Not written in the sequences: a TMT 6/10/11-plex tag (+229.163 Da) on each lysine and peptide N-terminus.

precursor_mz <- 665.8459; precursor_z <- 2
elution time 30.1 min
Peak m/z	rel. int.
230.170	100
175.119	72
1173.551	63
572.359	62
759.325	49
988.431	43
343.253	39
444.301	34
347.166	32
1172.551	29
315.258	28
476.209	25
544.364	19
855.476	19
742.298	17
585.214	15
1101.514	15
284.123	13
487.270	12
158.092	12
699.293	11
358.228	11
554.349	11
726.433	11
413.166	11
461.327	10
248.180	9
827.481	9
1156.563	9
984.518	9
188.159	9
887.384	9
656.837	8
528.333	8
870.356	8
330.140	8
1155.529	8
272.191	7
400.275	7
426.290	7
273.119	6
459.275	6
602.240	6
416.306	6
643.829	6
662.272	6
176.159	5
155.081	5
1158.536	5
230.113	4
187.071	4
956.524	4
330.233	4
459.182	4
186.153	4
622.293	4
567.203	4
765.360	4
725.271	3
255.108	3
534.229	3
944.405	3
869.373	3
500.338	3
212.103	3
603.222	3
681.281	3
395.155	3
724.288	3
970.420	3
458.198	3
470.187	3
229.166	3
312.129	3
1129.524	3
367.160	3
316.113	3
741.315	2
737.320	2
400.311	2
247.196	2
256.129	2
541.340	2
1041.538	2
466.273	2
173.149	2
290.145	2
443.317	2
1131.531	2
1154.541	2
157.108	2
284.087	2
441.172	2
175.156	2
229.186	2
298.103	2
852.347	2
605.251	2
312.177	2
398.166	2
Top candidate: LTQPGEEGDR - 90%
Molecular formula: C52[13C]4H92N15[15N]O21; Theoretical neutral mass: 1329.6727 Da; Error: +3.4 ppm; Share of listed intensity explained: 70%; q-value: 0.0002; Measured neutral mass: 1329.677 Da
Marked peaks:
whole tag 230.170
y1 175.119
b3 572.359
y7 759.325
y9 988.431
b1 343.253
b2 444.301
y3 347.166
a1 315.258
y4 476.209
a3 544.364
b6 855.476
y7-NH3 742.298
PGEEGD internal 585.214
PGE internal 284.123
y1-NH3 158.092
b3-H2O 554.349
b5 726.433
PGEE internal 413.166
a6 827.481
b9 1156.563
b7 984.518
y8 887.384
precursor-H2O^2 656.837
y8-NH3 870.356
y3-NH3 330.140
b2-H2O 426.290
y2-NH3 273.119
a2 416.306
y6 662.272
PG internal 155.081
TQ internal 230.113
GE internal 187.071
a7 956.524
y4-NH3 459.182
y8-H2O 869.373
TQ-H2O internal 212.103
y9-H2O 970.420
y4-H2O 458.198
PGEEG internal 470.187
GEE internal 316.113
y7-H2O 741.315
b8 1041.538
y2 290.145
y1-H2O 157.108
GEE-H2O internal 298.103
y5 605.251

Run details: Organism of origin: Drosophila melanogaster. Sample conditions: run type: fraction series; strain: w1118; material: thorax (skeletal muscle), male; mixed conditions: age 1 week and 8 weeks; fraction: 5. The proteins were cleaved with trypsin. Instrument: Orbitrap Fusion; fragmentation: HCD.